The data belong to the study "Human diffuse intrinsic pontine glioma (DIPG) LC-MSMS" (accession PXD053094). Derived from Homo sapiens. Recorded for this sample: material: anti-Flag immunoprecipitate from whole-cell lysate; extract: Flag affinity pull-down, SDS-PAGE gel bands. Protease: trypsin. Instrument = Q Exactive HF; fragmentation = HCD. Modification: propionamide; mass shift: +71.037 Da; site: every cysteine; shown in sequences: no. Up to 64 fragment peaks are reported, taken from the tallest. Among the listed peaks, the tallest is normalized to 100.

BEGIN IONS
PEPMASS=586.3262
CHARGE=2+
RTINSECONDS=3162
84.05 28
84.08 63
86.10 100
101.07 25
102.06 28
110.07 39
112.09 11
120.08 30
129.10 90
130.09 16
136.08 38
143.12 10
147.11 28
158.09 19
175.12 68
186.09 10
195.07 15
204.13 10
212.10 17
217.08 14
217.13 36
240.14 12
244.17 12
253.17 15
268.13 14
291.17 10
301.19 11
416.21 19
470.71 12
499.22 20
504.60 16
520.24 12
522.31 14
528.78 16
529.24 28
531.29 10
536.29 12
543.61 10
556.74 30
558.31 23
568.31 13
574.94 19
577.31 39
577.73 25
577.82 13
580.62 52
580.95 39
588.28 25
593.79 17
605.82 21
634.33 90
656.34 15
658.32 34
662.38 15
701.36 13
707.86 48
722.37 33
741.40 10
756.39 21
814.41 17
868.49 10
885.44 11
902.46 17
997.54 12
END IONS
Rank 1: LRLEEVGAER
Match confidence: probable, 90%
Elemental formula: C49H86N16O17
Monoisotopic mass: 1170.6357 Da
Mass error: +1.8 ppm
Explained intensity: 24%
Bonds covered: 4 of 9
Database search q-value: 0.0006
Organism: Homo sapiens
Stretches of unproven order: L1-R2, L3-E5, V6-A8
Fragment matches: E-H2O immonium = 84.05, L/I immonium = 86.10, E immonium = 102.06, R-NH3 immonium = 112.09, y1-NH3 = 158.09, y1 = 175.12, b2-NH3 = 253.17, y5 = 531.29, prec-H2O(2+) = 577.31, prec-NH3(2+) = 577.82, b8 = 868.49, y8-NH3 = 885.44, y8 = 902.46, b9 = 997.54